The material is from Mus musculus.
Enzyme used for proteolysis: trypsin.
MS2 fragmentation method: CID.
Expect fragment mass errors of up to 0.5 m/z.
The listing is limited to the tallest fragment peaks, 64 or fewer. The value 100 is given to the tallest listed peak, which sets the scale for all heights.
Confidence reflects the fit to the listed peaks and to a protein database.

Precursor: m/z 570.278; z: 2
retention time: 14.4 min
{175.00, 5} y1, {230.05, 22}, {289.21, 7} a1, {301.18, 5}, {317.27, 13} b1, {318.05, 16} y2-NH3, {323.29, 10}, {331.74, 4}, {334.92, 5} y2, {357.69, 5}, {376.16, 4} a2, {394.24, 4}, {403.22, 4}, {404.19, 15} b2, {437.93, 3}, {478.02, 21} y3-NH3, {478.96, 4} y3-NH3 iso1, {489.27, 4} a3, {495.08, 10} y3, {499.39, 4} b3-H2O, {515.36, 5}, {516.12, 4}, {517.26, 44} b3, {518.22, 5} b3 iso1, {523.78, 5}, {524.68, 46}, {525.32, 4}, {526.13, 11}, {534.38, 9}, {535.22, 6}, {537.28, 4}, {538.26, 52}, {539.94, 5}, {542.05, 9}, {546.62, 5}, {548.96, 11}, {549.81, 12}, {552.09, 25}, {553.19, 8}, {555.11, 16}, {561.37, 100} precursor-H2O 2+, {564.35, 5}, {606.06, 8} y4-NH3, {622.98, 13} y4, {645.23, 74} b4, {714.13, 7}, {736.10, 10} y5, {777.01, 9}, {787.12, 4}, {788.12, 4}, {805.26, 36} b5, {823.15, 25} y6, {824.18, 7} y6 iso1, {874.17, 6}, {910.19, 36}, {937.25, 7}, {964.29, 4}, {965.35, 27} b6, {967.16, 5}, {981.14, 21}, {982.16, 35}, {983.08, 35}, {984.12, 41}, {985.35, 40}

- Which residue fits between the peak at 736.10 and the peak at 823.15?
  The separation is 87.05, consistent with serine (S) at residue mass 87.03.

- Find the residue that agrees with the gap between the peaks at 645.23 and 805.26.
  The residue matching the gap of 160.03 is cysteine (C) with carbamidomethylation, residue mass 160.03.

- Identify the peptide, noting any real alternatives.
  (tmt)-SSLQC(cam)C(cam)R - 99%